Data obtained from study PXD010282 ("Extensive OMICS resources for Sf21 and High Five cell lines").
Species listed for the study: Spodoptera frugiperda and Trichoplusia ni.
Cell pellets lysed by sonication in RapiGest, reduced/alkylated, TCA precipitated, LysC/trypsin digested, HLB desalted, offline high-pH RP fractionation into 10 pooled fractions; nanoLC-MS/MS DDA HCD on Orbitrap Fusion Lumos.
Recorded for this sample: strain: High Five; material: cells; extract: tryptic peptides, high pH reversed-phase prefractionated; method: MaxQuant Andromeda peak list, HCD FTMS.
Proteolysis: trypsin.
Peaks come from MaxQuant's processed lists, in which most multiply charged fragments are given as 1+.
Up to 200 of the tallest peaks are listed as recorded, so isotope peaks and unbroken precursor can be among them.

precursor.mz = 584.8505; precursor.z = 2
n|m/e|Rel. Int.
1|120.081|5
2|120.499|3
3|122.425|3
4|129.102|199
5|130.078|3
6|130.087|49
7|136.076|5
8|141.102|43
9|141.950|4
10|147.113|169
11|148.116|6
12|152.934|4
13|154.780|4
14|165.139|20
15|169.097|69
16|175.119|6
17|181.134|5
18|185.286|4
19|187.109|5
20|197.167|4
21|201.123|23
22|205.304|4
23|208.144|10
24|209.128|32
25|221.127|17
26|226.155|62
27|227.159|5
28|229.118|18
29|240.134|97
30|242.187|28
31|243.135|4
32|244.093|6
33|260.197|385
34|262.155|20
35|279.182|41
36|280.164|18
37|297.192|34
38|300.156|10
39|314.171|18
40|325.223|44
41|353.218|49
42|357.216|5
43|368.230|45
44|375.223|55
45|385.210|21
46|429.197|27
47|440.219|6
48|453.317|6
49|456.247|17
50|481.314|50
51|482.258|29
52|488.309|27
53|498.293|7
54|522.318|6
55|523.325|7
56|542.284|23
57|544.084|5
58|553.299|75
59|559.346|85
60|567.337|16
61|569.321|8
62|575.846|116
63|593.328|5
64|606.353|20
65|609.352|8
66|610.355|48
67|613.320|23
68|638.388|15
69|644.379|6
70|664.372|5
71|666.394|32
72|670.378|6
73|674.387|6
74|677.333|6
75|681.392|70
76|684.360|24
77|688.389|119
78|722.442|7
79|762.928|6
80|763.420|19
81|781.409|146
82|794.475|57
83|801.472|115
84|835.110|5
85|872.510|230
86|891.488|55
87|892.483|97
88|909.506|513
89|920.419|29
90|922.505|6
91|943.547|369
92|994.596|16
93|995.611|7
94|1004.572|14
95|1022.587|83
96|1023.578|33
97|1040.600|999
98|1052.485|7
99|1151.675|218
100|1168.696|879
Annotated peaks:
y1-H2O 129.102
y1-NH3 130.087
int. PA-CO 141.102
y1 147.113
y1 M+1 148.116
int. PA 169.097
int. LD-CO 201.123
b2-H2O 208.144
b2-NH3 209.128
b2 226.155
b2 M+1 227.159
int. LD 229.118
int. PAA 240.134
y2-H2O 242.187
int. IE 243.135
y2 260.197
b3-H2O 279.182
b3-NH3 280.164
b3 297.192
int. ALD 300.156
int. AIE 314.171
int. PAAI 353.218
y3-H2O 357.216
b4 368.230
y3 375.223
int. AAIE 385.210
int. EALD 429.197
a5 453.317
b5 481.314
y4 488.309
int. PAAIEA 553.299
y5 559.346
prec-H2O²⁺ 575.846
b6-NH3 593.328
b6 610.355
b7-NH3 664.372
y6-H2O 670.378
b7 681.392
y6 688.389
b8 794.475
y7 801.472
y8 872.510
b9-H2O 891.488
b9-NH3 892.483
b9 909.506
y9 943.547
a10 994.596
b10-H2O 1004.572
b10 1022.587
y10-NH3 1023.578
y10 1040.600
prec 1168.696
Matches:
- KPAAIEALDLK [secure]
Mods: none
Explained intensity: 86%
Bond coverage: 10 of 10
From protein: Protein IMPACT-like (LOC113499157, A0A7E5W4Y7)
Order not fixed by the main ion series: none